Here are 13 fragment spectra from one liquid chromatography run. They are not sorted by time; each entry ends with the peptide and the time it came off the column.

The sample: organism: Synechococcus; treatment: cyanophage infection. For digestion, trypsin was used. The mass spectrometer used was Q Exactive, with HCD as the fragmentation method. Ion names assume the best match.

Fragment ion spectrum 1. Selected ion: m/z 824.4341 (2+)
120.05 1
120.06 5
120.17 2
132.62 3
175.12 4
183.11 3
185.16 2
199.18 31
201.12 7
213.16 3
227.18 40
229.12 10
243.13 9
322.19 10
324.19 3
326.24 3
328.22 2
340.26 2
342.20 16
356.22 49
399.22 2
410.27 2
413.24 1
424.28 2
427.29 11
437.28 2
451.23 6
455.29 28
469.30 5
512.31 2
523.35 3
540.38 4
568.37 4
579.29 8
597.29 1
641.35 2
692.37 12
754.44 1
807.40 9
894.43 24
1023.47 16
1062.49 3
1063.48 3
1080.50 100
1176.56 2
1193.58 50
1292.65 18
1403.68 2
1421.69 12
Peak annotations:
- 175.12: y1
- 322.19: y2
- 451.23: y3
- 579.29: y4
- 692.37: y5
- 807.40: y6
- 894.43: y7
- 1023.47: y8
- 1080.50: y9
- 1193.58: y10
- 597.29: y10++
- 1292.65: y11
- 1421.69: y12
- 227.18: b2
- 356.22: b3
- 455.29: b4
- 568.37: b5
- 754.44: b7
- 1062.49: y9-H2O
- 1176.56: y10-NH3
- 1403.68: y12-H2O
- 437.28: b4-H2O
- 199.18: a2
- 328.22: a3
- 427.29: a4
- 540.38: a5
- 185.16: int VL-CO
- 201.12: int EV-CO
- 213.16: int VL
- 229.12: int EV
- 243.13: int LE
- 324.19: int LEV-H2O
- 342.20: int LEV
- 399.22: int EVLG
Candidate peptides:
1. LLEVLGESDIQEFR (almost certain)
RT (min): 183.7

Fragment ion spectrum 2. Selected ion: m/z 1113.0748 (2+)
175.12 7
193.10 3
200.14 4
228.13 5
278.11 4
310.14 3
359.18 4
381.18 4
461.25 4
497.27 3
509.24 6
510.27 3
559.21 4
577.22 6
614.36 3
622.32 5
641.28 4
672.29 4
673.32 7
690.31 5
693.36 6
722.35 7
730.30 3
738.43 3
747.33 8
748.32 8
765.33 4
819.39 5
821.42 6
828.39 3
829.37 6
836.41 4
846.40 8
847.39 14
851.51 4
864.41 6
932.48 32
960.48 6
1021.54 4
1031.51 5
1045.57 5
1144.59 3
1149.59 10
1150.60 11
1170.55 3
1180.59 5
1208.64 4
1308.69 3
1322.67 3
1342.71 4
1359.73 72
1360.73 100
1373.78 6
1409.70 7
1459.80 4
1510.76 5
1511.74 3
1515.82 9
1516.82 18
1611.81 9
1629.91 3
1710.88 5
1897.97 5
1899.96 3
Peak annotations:
- 175.12: y1
- 510.27: y4
- 722.35: y6
- 932.48: y8
- 1045.57: y9
- 1208.64: y10
- 1322.67: y11
- 1409.70: y12
- 1510.76: y13
- 1611.81: y14
- 1710.88: y15
- 228.13: b2
- 614.36: b6
- 1180.59: b11
- 497.27: b5-H2O
- 200.14: a2
Candidate peptides:
1. NISSLVTTSNYIPLPDATYR (almost certain)
RT (min): 192.2

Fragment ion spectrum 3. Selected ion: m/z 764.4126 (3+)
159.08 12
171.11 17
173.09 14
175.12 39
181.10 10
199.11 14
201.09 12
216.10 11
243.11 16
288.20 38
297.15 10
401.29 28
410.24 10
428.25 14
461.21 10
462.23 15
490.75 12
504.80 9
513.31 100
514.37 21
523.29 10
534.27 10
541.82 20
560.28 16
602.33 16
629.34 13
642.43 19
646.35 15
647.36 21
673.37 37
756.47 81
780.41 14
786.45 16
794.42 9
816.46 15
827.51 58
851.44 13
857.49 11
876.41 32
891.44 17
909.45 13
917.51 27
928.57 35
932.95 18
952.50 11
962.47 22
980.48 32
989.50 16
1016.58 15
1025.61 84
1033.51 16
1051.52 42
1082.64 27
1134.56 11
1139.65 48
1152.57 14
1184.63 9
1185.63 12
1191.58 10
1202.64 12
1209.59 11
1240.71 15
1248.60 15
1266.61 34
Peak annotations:
- 175.12: y1
- 288.20: y2
- 401.29: y3
- 514.37: y4
- 642.43: y5
- 756.47: y6
- 827.51: y7
- 928.57: y8
- 1025.61: y9
- 513.31: y9++
- 1082.64: y10
- 541.82: y10++
- 1139.65: y11
- 1240.71: y12
- 201.09: b2
- 534.27: b5
- 647.36: b6
- 794.42: b7
- 909.45: b8
- 980.48: b9
- 490.75: b9++
- 1051.52: b10
- 1152.57: b11
- 1209.59: b12
- 1266.61: b13
- 504.80: y9-NH3++
- 629.34: b6-H2O
- 891.44: b8-H2O
- 962.47: b9-H2O
- 1033.51: b10-H2O
- 1134.56: b11-H2O
- 1191.58: b12-H2O
- 1248.60: b13-H2O
- 173.09: a2
- 159.08: int TG
- 171.11: int PT-CO
- 181.10: int PT-H2O
- 199.11: int PT
- 216.10: int TGG
- 243.11: int NQ
Candidate peptides:
1. EAPVHLFDAATGGPTANQLILR (almost certain)
RT (min): 177.5

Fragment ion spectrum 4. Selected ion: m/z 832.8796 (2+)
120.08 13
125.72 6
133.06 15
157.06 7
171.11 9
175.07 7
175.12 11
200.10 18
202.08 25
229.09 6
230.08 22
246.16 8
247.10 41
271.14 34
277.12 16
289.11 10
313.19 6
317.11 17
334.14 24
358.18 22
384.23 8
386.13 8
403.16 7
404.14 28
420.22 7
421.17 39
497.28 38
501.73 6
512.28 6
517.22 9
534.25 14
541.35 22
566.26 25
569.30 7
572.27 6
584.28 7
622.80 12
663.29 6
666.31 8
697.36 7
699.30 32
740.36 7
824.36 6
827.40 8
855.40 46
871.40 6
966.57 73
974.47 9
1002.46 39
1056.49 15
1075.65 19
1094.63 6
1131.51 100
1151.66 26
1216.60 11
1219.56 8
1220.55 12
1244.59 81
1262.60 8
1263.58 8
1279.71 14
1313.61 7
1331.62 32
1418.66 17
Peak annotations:
- 133.06: y1
- 247.10: y2
- 334.14: y3
- 421.17: y4
- 534.25: y5
- 663.29: y6
- 202.08: b2
- 358.18: b3
- 584.28: b5
- 699.30: b6
- 855.40: b8
- 1002.46: b9
- 501.73: b9++
- 1131.51: b10
- 566.26: b10++
- 1244.59: b11
- 622.80: b11++
- 1331.62: b12
- 666.31: b12++
- 1418.66: b13
- 229.09: y2-H2O
- 230.08: y2-NH3
- 317.11: y3-NH3
- 403.16: y4-H2O
- 404.14: y4-NH3
- 517.22: y5-NH3
- 1313.61: b12-H2O
- 827.40: a8
- 974.47: a9
- 1216.60: a11
- 824.36: prec-NH3++
- 157.06: int SS-H2O
- 175.07: int SS
- 277.12: int FE
- 289.11: int SSN
- 120.08: immonium F
Candidate peptides:
1. SNRPEDGVFEISSNN (almost certain)
Likely also present: AQALQGQPSQLPVVAR (2+), giving y1 175.12, b2 200.10, y2 246.16, b3 271.14, b5 512.28, y5 541.35, b6 569.30, b7 697.36, y9 966.57, y10 1094.63, y11 1151.66, y12 1279.71
RT (min): 120.9

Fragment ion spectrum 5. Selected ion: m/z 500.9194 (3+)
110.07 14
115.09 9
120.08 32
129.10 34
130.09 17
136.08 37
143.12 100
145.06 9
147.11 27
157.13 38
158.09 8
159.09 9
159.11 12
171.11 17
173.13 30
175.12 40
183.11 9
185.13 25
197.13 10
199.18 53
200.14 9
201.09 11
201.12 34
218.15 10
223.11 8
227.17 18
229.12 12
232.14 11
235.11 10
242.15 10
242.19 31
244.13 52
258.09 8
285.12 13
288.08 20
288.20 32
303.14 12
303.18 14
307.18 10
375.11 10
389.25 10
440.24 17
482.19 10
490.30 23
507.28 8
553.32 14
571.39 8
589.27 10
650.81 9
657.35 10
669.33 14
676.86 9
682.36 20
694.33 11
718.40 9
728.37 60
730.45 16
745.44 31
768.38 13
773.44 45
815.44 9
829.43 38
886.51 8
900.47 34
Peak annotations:
- 175.12: y1
- 303.18: y2
- 440.24: y3
- 553.32: y4
- 682.36: y5
- 829.43: y6
- 900.47: y7
- 507.28: y8++
- 650.81: y11++
- 694.33: y12++
- 201.12: b2
- 158.09: y1-NH3
- 183.11: b2-H2O
- 173.13: a2
- 288.08: int DGD
- 375.11: int SDGD
- 110.07: immonium H
- 120.08: immonium F
Candidate peptides:
1. LSDGDLAFELHQR (almost certain)
RT (min): 130.5

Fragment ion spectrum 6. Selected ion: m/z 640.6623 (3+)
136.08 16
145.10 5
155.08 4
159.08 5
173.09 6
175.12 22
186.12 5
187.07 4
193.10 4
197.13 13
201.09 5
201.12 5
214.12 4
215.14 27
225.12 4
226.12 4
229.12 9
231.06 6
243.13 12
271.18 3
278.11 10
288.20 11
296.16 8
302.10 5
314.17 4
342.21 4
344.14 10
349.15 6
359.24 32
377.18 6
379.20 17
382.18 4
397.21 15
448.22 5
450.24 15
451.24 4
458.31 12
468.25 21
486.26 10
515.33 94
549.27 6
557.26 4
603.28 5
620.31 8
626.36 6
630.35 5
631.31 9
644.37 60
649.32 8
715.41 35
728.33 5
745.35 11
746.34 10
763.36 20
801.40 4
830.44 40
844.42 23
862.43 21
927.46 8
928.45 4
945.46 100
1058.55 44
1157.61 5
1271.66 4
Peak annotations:
- 175.12: y1
- 288.20: y2
- 359.24: y3
- 458.31: y4
- 515.33: y5
- 644.37: y6
- 715.41: y7
- 830.44: y8
- 945.46: y9
- 1058.55: y10
- 1157.61: y11
- 1271.66: y12
- 243.13: b2
- 314.17: b3
- 486.26: b5
- 649.32: b6
- 763.36: b7
- 862.43: b8
- 271.18: y2-NH3
- 342.21: y3-NH3
- 626.36: y6-H2O
- 927.46: y9-H2O
- 225.12: b2-H2O
- 296.16: b3-H2O
- 397.21: b4-H2O
- 468.25: b5-H2O
- 631.31: b6-H2O
- 745.35: b7-H2O
- 844.42: b8-H2O
- 215.14: a2
- 145.10: int AT-CO
- 155.08: int AT-H2O
- 159.08: int DA-CO
- 173.09: int AT
- 186.12: int NV-CO
- 187.07: int DA
- 201.09: int AE
- 201.12: int LD-CO
- 214.12: int NV
- 229.12: int LD
- 231.06: int DD
- 278.11: int YN
- 302.10: int DDA
- 344.14: int LDD
- 349.15: int AYN
- 377.18: int YNV
- 448.22: int AYNV
- 136.08: immonium Y
Candidate peptides:
1. EIATAYNVLDDAEGVALR (almost certain)
RT (min): 198.7

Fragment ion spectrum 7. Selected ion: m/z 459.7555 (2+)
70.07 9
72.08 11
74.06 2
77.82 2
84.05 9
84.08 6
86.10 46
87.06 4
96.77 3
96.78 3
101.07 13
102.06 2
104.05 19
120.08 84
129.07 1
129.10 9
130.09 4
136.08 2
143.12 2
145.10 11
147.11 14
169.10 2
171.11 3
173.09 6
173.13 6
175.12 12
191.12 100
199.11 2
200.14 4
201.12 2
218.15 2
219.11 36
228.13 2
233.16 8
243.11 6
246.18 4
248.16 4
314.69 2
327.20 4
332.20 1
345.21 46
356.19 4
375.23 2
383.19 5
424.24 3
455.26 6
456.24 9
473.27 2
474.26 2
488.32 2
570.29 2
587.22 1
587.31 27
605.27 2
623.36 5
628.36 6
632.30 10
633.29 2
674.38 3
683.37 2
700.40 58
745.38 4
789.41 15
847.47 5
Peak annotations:
- 147.11: y1
- 248.16: y2
- 345.21: y3
- 473.27: y4
- 587.31: y5
- 700.40: y6
- 847.47: y7
- 424.24: y7++
- 219.11: b2
- 332.20: b3
- 129.10: y1-H2O
- 130.09: y1-NH3
- 327.20: y3-H2O
- 455.26: y4-H2O
- 456.24: y4-NH3
- 228.13: y4-H2O++
- 570.29: y5-NH3
- 683.37: y6-NH3
- 191.12: a2
- 171.11: int PT-CO
- 199.11: int PT
- 243.11: int NQ
- 356.19: int LNQ
- 70.07: immonium P
- 74.06: immonium T
- 84.05: immonium Q-NH3
- 84.08: immonium K-NH3
- 86.10: immonium L/I
- 87.06: immonium N
- 101.07: immonium Q
- 120.08: immonium F
Candidate peptides:
1. AFLNQPTK (almost certain)
RT (min): 73.5

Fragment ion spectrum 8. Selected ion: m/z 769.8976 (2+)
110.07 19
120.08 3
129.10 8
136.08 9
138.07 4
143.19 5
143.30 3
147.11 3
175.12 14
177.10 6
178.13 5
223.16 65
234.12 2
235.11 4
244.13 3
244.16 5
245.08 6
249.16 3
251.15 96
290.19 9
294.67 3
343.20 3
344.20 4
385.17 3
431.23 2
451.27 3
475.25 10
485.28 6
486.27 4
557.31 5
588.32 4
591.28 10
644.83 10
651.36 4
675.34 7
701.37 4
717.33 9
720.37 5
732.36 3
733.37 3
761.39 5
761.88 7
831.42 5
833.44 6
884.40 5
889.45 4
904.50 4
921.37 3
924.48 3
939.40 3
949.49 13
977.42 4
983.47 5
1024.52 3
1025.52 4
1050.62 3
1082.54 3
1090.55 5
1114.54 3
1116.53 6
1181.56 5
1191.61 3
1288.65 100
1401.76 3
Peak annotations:
- 175.12: y1
- 486.27: y4
- 557.31: y5
- 720.37: y6
- 833.44: y7
- 904.50: y8
- 1090.55: y10
- 1191.61: y11
- 1288.65: y12
- 644.83: y12++
- 1401.76: y13
- 701.37: y13++
- 251.15: b2
- 431.23: b4-H2O
- 223.16: a2
- 761.39: prec-NH3++
- 235.11: int YA
- 385.17: int PTGE
- 110.07: immonium H
- 136.08: immonium Y
Candidate peptides:
1. HLPTGEALYAPVDR (highly likely)
RT (min): 116.1

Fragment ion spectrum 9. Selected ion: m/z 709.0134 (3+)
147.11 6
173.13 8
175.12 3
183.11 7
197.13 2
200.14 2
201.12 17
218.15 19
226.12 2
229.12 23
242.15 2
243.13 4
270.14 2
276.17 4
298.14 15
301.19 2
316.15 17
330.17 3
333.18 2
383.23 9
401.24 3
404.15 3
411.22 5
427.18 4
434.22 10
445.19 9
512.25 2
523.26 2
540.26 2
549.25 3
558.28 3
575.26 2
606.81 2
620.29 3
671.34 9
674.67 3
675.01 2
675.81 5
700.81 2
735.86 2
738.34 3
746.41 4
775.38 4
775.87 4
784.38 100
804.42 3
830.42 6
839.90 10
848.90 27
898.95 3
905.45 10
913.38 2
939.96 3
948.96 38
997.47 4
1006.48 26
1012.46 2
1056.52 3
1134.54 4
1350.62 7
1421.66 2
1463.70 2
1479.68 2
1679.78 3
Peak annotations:
- 147.11: y1
- 218.15: y2
- 333.18: y3
- 434.22: y4
- 549.25: y5
- 620.29: y6
- 830.42: y8
- 1056.52: y10
- 606.81: y11++
- 671.34: y12++
- 735.86: y13++
- 848.90: y15++
- 905.45: y16++
- 948.96: y17++
- 1006.48: y18++
- 229.12: b2
- 316.15: b3
- 558.28: b5
- 200.14: y2-H2O
- 775.38: y14-H2O++
- 775.87: y14-NH3++
- 1679.78: y15-NH3
- 839.90: y15-H2O++
- 939.96: y17-H2O++
- 997.47: y18-H2O++
- 298.14: b3-H2O
- 411.22: b4-H2O
- 540.26: b5-H2O
- 201.12: a2
- 243.13: int LE
- 330.17: int SLE
- 445.19: int DSLE
- 738.34: int PEERPE
Candidate peptides:
1. IDSLEPEERPEPLADTDAK (almost certain)
RT (min): 115.1

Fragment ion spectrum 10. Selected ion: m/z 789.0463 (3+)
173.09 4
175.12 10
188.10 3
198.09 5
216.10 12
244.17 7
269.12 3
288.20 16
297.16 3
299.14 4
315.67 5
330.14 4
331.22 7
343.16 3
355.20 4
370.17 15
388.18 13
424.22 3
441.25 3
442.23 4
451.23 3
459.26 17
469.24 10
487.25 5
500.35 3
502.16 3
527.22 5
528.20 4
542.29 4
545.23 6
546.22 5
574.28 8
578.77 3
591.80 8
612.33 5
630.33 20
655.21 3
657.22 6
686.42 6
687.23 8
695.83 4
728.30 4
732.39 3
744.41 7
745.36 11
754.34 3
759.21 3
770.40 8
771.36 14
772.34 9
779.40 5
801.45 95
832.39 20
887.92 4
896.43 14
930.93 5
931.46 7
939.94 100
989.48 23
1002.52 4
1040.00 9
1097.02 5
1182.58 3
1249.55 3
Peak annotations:
- 175.12: y1
- 331.22: y2
- 630.33: y5
- 315.67: y5++
- 745.36: y6
- 695.83: y13++
- 832.39: y16++
- 896.43: y17++
- 939.94: y18++
- 989.48: y19++
- 1040.00: y20++
- 1097.02: y21++
- 173.09: b2
- 388.18: b4
- 487.25: b5
- 574.28: b6
- 612.33: y5-H2O
- 887.92: y17-NH3++
- 930.93: y18-H2O++
- 269.12: b3-H2O
- 370.17: b4-H2O
- 469.24: b5-H2O
- 771.36: b8-H2O
- 772.34: b8-NH3
- 459.26: a5
- 188.10: int TN-CO
- 198.09: int TN-H2O
- 216.10: int TN
Candidate peptides:
1. ATNTVSQSSVSTTAVADDPSDRR (almost certain)
RT (min): 84.6

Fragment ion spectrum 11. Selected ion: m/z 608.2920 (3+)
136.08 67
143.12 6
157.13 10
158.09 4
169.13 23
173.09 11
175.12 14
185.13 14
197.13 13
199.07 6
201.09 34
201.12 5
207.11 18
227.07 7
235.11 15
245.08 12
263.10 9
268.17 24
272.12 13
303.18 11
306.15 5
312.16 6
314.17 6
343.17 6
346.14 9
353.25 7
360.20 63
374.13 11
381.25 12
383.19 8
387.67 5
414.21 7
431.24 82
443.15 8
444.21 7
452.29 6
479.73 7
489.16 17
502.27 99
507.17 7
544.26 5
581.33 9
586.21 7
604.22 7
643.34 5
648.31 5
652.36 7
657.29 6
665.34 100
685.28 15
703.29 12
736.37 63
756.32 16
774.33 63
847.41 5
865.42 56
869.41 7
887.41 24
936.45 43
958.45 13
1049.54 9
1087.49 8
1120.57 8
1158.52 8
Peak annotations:
- 175.12: y1
- 303.18: y3
- 360.20: y4
- 431.24: y5
- 502.27: y6
- 665.34: y7
- 736.37: y8
- 865.42: y9
- 936.45: y10
- 1049.54: y11
- 1120.57: y12
- 847.41: y17++
- 245.08: b2
- 507.17: b4
- 604.22: b5
- 703.29: b6
- 774.33: b7
- 887.41: b8
- 958.45: b9
- 1087.49: b10
- 1158.52: b11
- 158.09: y1-NH3
- 343.17: y4-NH3
- 414.21: y5-NH3
- 648.31: y7-NH3
- 227.07: b2-H2O
- 374.13: b3-H2O
- 489.16: b4-H2O
- 586.21: b5-H2O
- 685.28: b6-H2O
- 756.32: b7-H2O
- 869.41: b8-H2O
- 157.13: int AI-CO
- 169.13: int PV-CO
- 173.09: int AE-CO
- 185.13: int AI
- 197.13: int PV
- 201.09: int AE
- 207.11: int AY-CO
- 235.11: int AY
- 263.10: int DF
- 268.17: int PVA
- 272.12: int AEA
- 306.15: int AYA
- 312.16: int DPV
- 314.17: int IAE
- 381.25: int PVAI
- 383.19: int DPVA
- 452.29: int PVAIA
- 581.33: int PVAIAE
- 136.08: immonium Y
Candidate peptides:
1. EDFDPVAIAEAYAAGGAR (almost certain)
RT (min): 223.1

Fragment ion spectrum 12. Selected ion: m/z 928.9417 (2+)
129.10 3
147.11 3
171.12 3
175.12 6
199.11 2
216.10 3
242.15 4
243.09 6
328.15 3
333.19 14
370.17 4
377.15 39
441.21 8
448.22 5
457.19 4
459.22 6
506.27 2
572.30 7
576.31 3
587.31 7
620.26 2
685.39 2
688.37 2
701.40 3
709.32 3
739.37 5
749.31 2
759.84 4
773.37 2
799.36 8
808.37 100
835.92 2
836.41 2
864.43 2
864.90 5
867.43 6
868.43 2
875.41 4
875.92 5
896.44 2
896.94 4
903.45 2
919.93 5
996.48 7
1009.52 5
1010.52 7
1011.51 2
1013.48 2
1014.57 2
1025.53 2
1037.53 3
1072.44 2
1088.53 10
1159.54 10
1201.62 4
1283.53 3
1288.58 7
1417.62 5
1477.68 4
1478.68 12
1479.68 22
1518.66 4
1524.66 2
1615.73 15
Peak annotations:
- 175.12: y1
- 333.19: y3
- 448.22: y4
- 576.31: y5
- 739.37: y6
- 867.43: y7
- 996.48: y8
- 1159.54: y9
- 1288.58: y10
- 1417.62: y11
- 709.32: y11++
- 1518.66: y12
- 759.84: y12++
- 1615.73: y13
- 808.37: y13++
- 864.90: y14++
- 242.15: b3
- 799.36: y13-H2O++
- 919.93: prec-H2O++
- 328.15: int PTE
- 457.19: int PTEE
- 620.26: int PTEEY
Candidate peptides:
1. AGIPTEEYEQYKDGTR (almost certain)
RT (min): 106.2

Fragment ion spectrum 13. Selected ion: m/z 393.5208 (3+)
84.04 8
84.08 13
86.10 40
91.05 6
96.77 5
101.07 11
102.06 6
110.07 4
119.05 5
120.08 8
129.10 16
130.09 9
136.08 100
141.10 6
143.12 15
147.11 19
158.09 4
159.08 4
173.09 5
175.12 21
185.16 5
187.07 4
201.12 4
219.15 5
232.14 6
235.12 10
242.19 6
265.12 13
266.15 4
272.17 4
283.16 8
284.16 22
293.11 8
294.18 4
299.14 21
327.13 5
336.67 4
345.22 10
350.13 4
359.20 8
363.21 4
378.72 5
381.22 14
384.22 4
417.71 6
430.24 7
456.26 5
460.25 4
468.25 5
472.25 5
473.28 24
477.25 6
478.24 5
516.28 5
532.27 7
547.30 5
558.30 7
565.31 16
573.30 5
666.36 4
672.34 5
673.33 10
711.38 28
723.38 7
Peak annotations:
- 147.11: y1
- 381.22: y3
- 468.25: y4
- 565.31: y5
- 283.16: y5++
- 666.36: y6
- 723.38: y7
- 327.13: b2
- 129.10: y1-H2O
- 130.09: y1-NH3
- 363.21: y3-H2O
- 547.30: y5-H2O
- 417.71: y8-H2O++
- 299.14: a2
- 350.13: int YEG
- 84.04: immonium E-H2O
- 84.08: immonium K-NH3
- 102.06: immonium E
- 110.07: immonium H
- 136.08: immonium Y
Candidate peptides:
1. YYEGTPSPHK (almost certain)
RT (min): 51.9